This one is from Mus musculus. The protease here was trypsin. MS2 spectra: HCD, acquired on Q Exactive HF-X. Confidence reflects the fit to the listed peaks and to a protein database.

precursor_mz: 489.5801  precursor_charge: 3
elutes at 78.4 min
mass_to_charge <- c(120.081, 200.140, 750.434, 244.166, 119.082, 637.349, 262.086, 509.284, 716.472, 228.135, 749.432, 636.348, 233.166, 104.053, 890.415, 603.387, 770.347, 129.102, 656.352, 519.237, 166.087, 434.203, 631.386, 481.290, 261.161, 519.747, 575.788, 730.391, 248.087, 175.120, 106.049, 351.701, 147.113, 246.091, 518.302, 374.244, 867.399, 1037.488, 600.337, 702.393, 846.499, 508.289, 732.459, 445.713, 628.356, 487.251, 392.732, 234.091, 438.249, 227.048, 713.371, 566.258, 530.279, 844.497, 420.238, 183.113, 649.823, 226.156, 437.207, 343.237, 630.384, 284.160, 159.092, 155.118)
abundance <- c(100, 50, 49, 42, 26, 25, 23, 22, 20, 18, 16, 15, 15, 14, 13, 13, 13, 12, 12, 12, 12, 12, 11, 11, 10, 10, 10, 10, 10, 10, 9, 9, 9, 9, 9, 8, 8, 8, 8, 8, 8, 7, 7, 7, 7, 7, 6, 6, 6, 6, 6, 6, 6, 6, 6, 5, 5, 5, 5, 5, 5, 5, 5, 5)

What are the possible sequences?
1) KGVDSIPGFEFDR | firm, 99%

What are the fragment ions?
m/z 120.081: imm. F
m/z 770.347: y6
m/z 434.203: y7++
m/z 175.120: y1
m/z 867.399: y7
m/z 600.337: b6
m/z 487.251: b5
m/z 566.258: y4
Looks chimeric with: RPPSAFFLFC(+57.02)SENRPK/4 at m/z 489.00, with y1 147.113, y2 244.166, b4 438.249, b5 509.284, b6 656.352, y7 890.415, y8 1037.488